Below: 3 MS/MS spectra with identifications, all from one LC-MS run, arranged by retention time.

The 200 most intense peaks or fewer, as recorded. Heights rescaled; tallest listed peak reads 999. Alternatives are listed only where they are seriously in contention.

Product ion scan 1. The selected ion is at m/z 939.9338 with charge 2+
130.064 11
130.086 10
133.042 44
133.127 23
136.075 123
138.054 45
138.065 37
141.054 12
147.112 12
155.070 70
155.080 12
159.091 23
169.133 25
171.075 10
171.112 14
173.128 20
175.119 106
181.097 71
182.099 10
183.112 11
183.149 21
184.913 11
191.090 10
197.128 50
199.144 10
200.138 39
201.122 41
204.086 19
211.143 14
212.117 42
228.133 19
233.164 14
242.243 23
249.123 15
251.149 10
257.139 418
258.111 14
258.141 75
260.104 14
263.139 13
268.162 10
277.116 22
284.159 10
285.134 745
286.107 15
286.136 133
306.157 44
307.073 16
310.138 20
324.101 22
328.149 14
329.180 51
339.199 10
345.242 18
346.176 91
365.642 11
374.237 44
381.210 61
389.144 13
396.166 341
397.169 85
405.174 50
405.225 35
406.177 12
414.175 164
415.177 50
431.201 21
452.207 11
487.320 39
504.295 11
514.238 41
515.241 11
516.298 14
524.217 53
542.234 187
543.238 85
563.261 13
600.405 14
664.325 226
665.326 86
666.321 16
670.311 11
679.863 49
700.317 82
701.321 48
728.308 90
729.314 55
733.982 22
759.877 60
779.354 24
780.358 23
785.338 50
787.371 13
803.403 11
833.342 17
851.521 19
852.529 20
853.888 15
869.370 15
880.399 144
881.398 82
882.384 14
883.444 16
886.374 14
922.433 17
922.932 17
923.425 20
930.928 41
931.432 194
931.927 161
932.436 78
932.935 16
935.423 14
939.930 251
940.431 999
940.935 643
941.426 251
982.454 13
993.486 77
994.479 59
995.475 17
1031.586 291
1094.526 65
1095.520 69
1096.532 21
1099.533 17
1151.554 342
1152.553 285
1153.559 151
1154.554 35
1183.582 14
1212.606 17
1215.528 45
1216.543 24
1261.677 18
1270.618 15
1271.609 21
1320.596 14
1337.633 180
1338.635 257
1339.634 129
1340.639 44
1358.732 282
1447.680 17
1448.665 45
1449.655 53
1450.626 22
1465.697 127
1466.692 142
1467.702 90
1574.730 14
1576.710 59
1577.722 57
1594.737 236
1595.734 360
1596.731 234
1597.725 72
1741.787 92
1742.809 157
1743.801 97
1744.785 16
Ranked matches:
* HFEQWGTLTDC(+57.02)VVMR	0.99
Elemental formula: C82H123N23O24S2
Precursor mass error: -1.2 ppm
Bond coverage: 14 of 14
Peak annotations: 133.042 -> imm. C(cam); 159.091 -> imm. W; 175.119 -> y1; 199.144 -> int VV; 249.123 -> int FE-CO; 257.139 -> a2; 258.141 -> a2 M+1; 260.104 -> int C(+57.02)V; 277.116 -> int FE; 285.134 -> b2; 286.136 -> b2 M+1; 306.157 -> y2; 396.166 -> b3-H2O; 397.169 -> b3-H2O M+1; 405.174 -> int FEQ; 405.225 -> y3; 406.177 -> int FEQ M+1; 414.175 -> b3; 415.177 -> b3 M+1; 504.295 -> y4; 514.238 -> a4; 515.241 -> a4 M+1; 524.217 -> b4-H2O; 542.234 -> b4; 543.238 -> b4 M+1; 664.325 -> y5; 665.326 -> y5 M+1; 700.317 -> a5; 701.321 -> a5 M+1; 728.308 -> b5; 729.314 -> b5 M+1; 779.354 -> y6; 780.358 -> y6 M+1; 785.338 -> b6; 787.371 -> b13^2; 869.370 -> b7-NH3; 880.399 -> y7; 881.398 -> y7 M+1; 886.374 -> b7; 930.928 -> p-H2O^2; 931.432 -> p-NH3^2; 931.927 -> p-NH3^2 M+1; 932.436 -> p-NH3^2 M+2; 932.935 -> p-NH3^2 M+3; 939.930 -> p^2; 982.454 -> b8-NH3; 993.486 -> y8; 1094.526 -> y9; 1095.520 -> y9 M+1; 1096.532 -> y9 M+2; 1151.554 -> y10; 1152.553 -> y10 M+1; 1153.559 -> y10 M+2; 1154.554 -> y10 M+3; 1215.528 -> b10; 1320.596 -> y11-NH3; 1337.633 -> y11; 1338.635 -> y11 M+1; 1339.634 -> y11 M+2; 1340.639 -> y11 M+3; 1447.680 -> y12-H2O; 1448.665 -> y12-NH3; 1465.697 -> y12; 1466.692 -> y12 M+1; 1467.702 -> y12 M+2; 1576.710 -> y13-H2O; 1577.722 -> y13-H2O M+1; 1594.737 -> y13; 1595.734 -> y13 M+1; 1596.731 -> y13 M+2; 1597.725 -> y13 M+3; 1741.787 -> y14

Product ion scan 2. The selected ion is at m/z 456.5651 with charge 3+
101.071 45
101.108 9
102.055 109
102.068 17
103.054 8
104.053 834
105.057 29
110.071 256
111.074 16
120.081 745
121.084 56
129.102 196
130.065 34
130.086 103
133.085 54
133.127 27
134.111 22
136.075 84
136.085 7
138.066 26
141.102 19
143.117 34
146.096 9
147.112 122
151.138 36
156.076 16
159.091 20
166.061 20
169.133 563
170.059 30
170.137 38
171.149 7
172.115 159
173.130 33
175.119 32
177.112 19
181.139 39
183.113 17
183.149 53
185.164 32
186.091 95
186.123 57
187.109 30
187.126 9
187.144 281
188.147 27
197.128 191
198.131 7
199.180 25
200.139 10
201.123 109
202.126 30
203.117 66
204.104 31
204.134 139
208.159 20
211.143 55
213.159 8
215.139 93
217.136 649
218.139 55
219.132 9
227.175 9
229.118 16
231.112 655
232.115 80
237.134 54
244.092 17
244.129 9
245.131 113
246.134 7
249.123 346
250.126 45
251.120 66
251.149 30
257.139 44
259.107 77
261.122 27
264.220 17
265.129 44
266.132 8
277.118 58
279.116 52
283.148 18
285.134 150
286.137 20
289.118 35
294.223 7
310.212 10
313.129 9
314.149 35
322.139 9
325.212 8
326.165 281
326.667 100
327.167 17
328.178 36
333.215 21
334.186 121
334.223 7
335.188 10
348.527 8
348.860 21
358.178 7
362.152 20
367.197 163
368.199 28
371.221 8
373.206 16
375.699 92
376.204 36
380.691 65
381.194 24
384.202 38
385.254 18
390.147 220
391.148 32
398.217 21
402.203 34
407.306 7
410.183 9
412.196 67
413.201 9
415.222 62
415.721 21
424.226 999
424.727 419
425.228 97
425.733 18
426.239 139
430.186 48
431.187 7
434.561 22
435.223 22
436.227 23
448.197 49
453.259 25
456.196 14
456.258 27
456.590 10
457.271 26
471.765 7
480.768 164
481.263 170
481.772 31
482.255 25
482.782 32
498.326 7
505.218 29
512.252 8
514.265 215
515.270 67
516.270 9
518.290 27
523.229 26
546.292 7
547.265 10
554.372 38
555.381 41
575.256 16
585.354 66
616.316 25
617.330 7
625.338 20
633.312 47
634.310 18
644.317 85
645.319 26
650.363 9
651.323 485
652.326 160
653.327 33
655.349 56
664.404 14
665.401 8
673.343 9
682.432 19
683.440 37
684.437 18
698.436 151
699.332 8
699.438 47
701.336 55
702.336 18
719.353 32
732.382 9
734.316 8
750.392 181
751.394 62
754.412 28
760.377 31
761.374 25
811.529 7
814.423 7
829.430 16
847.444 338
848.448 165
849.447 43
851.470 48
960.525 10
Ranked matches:
* EFMLPVHFYGK	0.99
Elemental formula: C67H94N14O15S
Precursor mass error: -0.7 ppm
Bond coverage: 9 of 10
Organism: Homo sapiens
Peak annotations: 101.108 -> imm. K; 102.055 -> a1; 104.053 -> imm. M; 105.057 -> imm. M M+1; 110.071 -> imm. H; 111.074 -> imm. H M+1; 120.081 -> imm. F; 121.084 -> imm. F M+1; 129.102 -> y1-H2O; 130.086 -> y1-NH3; 136.075 -> imm. Y; 147.112 -> y1; 169.133 -> int PV-CO; 170.137 -> int PV-CO M+1; 183.149 -> int LP-CO; 186.123 -> y2-H2O; 187.109 -> y2-NH3; 187.126 -> y2-H2O M+1; 197.128 -> int PV; 198.131 -> int PV M+1; 204.134 -> y2; 211.143 -> int LP; 217.136 -> int ML-CO; 218.139 -> int ML-CO M+1; 237.134 -> int VH; 245.131 -> int ML; 246.134 -> int ML M+1; 249.123 -> a2; 250.126 -> a2 M+1; 251.120 -> int FM-CO; 257.139 -> int HF-CO; 259.107 -> b2-H2O; 277.118 -> b2; 279.116 -> int FM; 285.134 -> int HF; 286.137 -> int HF M+1; 310.212 -> int LPV; 326.165 -> y5^2; 326.667 -> y5^2 M+1; 327.167 -> y5^2 M+2; 334.186 -> int PVH; 335.188 -> int PVH M+1; 367.197 -> y3; 368.199 -> y3 M+1; 375.699 -> y6^2; 376.204 -> y6^2 M+1; 384.202 -> int VHF; 390.147 -> b3-H2O; 391.148 -> b3-H2O M+1; 424.226 -> y7^2; 424.727 -> y7^2 M+1; 425.228 -> y7^2 M+2; 425.733 -> y7^2 M+3; 448.197 -> int HFY; 480.768 -> y8^2; 505.218 -> int HFYG; 514.265 -> y4; 515.270 -> y4 M+1; 516.270 -> y4 M+2; 546.292 -> y9^2; 547.265 -> int VHFY; 644.317 -> int PVHFY; 645.319 -> int PVHFY M+1; 651.323 -> y5; 652.326 -> y5 M+1; 653.327 -> y5 M+2; 701.336 -> int PVHFYG; 702.336 -> int PVHFYG M+1; 750.392 -> y6; 751.394 -> y6 M+1; 847.444 -> y7; 848.448 -> y7 M+1; 849.447 -> y7 M+2; 960.525 -> y8

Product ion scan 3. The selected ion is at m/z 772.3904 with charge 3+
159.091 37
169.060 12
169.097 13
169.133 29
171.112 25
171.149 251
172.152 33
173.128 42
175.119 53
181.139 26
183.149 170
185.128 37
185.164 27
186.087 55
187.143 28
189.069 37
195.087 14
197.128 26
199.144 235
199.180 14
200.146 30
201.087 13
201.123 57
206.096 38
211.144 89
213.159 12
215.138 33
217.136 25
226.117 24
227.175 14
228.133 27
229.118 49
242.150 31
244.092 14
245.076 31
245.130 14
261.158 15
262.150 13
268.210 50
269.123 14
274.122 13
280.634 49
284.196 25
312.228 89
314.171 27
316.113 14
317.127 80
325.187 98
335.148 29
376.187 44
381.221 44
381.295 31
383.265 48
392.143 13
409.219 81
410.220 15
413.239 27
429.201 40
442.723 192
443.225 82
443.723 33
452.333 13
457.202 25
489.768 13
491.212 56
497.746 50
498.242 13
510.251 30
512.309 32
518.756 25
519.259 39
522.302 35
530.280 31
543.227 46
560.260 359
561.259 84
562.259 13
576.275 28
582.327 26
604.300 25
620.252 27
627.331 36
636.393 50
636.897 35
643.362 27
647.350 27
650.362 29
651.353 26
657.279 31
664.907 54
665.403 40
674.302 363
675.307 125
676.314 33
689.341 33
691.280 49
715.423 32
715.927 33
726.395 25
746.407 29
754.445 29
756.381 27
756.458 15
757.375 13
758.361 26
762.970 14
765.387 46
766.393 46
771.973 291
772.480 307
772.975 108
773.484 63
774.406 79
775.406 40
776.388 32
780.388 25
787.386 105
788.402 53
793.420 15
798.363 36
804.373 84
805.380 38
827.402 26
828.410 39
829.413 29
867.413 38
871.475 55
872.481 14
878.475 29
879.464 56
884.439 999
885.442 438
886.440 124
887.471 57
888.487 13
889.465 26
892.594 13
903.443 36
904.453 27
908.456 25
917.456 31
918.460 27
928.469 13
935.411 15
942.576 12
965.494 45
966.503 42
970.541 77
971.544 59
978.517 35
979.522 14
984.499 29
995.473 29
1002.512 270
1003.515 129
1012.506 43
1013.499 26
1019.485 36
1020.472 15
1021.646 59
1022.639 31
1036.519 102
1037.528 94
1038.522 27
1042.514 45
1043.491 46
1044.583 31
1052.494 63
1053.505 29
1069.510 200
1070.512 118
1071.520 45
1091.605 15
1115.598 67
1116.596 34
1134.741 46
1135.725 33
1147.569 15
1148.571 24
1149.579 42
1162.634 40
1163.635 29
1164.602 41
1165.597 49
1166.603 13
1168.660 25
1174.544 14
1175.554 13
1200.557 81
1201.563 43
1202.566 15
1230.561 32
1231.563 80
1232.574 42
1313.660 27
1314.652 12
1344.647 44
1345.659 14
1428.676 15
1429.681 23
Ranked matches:
* VVLAEDFLDIMGQPINPQC(+57.02)R	0.99
Elemental formula: C101H163N27O31S2
Precursor mass error: +1.9 ppm
Bond coverage: 17 of 19
Organism: Homo sapiens
Peak annotations: 171.149 -> a2; 172.152 -> a2 M+1; 175.119 -> y1; 183.149 -> int PI-CO; 185.128 -> int LA; 185.164 -> int VL-CO; 186.087 -> int GQ; 189.069 -> int MG; 199.144 -> b2; 200.146 -> b2 M+1; 201.087 -> int AE; 201.123 -> int LD-CO; 211.144 -> int PI; 213.159 -> int VL; 217.136 -> int IM-CO; 226.117 -> int QP; 228.133 -> int IN; 229.118 -> int LD; 245.076 -> int ED; 245.130 -> int IM; 261.158 -> int FL; 280.634 -> y4^2; 284.196 -> int VLA; 312.228 -> b3; 314.171 -> int LAE; 316.113 -> int AED; 317.127 -> int MGQ; 325.187 -> int PIN; 335.148 -> y2; 376.187 -> int DFL; 383.265 -> b4; 392.143 -> int EDF; 413.239 -> int VLAE; 442.723 -> y7^2; 443.225 -> y7^2 M+1; 443.723 -> y7^2 M+2; 491.212 -> int DFLD; 512.309 -> b5; 560.260 -> y4; 561.259 -> y4 M+1; 562.259 -> y4 M+2; 627.331 -> b6; 657.279 -> y5-NH3; 674.302 -> y5; 675.307 -> y5 M+1; 676.314 -> y5 M+2; 746.407 -> a7; 774.406 -> b7; 775.406 -> b7 M+1; 787.386 -> y6; 867.413 -> y7-NH3; 884.439 -> y7; 885.442 -> y7 M+1; 886.440 -> y7 M+2; 984.499 -> b9-H2O; 995.473 -> y8-NH3; 1002.512 -> b9; 1003.515 -> b9 M+1; 1012.506 -> y8; 1052.494 -> y9-NH3; 1053.505 -> y9-NH3 M+1; 1069.510 -> y9; 1070.512 -> y9 M+1; 1071.520 -> y9 M+2; 1115.598 -> b10; 1116.596 -> b10 M+1; 1200.557 -> y10; 1201.563 -> y10 M+1; 1202.566 -> y10 M+2; 1428.676 -> y12; 1429.681 -> y12 M+1

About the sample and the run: Sample source (organism): Homo sapiens. Conditions of this sample: strain: HCA2-hTert; material: primary fibroblasts; genotype: ATG5 knockout; treatment: heavy SILAC labeling (13C6 Arg, 13C6 Lys); time: 4 days of labeling; medium: SILAC MEM with 15% dialyzed FBS; setting: confluent quiescent culture; fraction: 6. Fragmentation was done with HCD.